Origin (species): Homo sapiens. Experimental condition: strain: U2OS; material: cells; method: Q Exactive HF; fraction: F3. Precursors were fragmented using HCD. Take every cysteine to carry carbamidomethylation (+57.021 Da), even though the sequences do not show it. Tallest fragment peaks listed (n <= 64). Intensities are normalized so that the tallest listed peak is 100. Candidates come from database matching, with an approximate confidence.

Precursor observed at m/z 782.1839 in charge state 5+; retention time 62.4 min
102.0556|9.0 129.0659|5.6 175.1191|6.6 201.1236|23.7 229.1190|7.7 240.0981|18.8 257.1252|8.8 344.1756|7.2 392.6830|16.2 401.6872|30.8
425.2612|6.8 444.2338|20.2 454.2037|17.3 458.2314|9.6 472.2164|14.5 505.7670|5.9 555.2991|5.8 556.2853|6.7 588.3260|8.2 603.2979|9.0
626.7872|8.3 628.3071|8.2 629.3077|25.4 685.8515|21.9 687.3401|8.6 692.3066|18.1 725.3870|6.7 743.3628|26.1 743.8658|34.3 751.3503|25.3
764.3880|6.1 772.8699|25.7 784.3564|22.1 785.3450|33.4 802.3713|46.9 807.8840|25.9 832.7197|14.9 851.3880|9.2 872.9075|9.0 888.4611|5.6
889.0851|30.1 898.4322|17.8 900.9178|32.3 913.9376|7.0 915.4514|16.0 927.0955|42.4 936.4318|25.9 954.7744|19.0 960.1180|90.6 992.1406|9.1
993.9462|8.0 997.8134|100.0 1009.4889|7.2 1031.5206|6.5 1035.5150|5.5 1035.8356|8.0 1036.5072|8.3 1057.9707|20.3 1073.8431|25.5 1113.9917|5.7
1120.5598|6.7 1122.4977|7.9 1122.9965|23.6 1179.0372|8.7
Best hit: SAWKSKDILVDLGHLEGADAGEEDLEQQFHYHLR (prob. 99%)
Modified residues: none; Theoretical neutral mass: 3905.8973 Da; Bond coverage: 19 of 33; Order not fixed by the main ion series: S1-K6, D11-H14, G17-A18, G21-E22, E26-F29, H32-L33
Ions assigned: 102.0556 imm(E); 129.0659 int. GA; 175.1191 y1; 201.1236 int. DI-CO; 229.1190 int. DI; 257.1252 int. QQ; 425.2612 y3; 588.3260 y4; 629.3077 y9^2; 685.8515 y10^2; 725.3870 y5; 743.3628 y11^2; 743.8658 y11^2 isotope; 807.8840 y12^2; 888.4611 b16-NH3^2; 900.9178 y14^2; 927.0955 y24^3; 936.4318 y15^2; 960.1180 y25^3; 993.9462 y16^2; 997.8134 y26^3; 1035.5150 y27^3; 1057.9707 y18^2; 1073.8431 y28^3; 1113.9917 y19-NH3^2; 1122.4977 y19^2; 1179.0372 y20^2